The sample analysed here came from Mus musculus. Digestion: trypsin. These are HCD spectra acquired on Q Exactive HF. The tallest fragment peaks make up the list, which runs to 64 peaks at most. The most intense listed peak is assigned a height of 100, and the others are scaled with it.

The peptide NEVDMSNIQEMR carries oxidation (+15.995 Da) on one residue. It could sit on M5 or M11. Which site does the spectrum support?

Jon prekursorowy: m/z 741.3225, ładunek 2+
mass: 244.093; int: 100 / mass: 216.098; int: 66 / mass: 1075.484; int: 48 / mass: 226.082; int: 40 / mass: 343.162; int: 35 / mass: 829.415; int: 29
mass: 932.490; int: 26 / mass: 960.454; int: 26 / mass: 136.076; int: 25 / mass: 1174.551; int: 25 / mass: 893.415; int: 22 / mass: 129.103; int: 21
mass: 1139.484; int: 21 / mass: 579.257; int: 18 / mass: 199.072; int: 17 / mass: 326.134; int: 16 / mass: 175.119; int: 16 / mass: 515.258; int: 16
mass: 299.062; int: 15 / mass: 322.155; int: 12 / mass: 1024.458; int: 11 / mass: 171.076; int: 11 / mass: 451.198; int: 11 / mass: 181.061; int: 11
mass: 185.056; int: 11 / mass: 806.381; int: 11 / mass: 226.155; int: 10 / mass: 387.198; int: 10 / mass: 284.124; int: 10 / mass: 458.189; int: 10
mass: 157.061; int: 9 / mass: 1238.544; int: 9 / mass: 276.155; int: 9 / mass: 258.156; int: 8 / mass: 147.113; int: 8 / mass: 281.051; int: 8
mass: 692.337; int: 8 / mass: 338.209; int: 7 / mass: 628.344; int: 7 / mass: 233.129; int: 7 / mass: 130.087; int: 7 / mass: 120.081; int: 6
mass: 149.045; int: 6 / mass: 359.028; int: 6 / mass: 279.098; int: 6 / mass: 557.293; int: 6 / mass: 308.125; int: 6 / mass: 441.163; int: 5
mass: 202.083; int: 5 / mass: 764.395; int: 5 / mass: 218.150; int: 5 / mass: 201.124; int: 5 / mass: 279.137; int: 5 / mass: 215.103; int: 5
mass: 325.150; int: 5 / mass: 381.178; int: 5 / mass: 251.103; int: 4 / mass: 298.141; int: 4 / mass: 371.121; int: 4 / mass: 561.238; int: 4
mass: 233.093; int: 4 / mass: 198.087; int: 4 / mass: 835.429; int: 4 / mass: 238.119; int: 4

The ion evidence from y2 at 322.155, y4 at 579.257 and y7 at 893.415 matches a modified M11 and not a modification on M5. Result: site M11, NEVDMSNIQEM[+15.9949]R.

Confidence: 99%
Assigned peaks: 175.12 y1, 202.08 int(SN), 215.10 int(VD), 216.10 a2, 226.08 b2-H2O, 244.09 b2, 258.16 y2-CH4SO, 322.16 y2, 325.15 b3-H2O, 326.13 b3-NH3, 343.16 b3, 387.20 y3-CH4SO, 441.16 b4-NH3, 451.20 y3, 458.19 b4, 515.26 y4-CH4SO, 579.26 y4, 628.34 y5-CH4SO, 692.34 y5, 806.38 y6, 829.42 y7-CH4SO, 893.42 y7, 960.45 y8-CH4SO, 1024.46 y8, 1075.48 y9-CH4SO, 1139.48 y9, 1174.55 y10-CH4SO, 1238.54 y10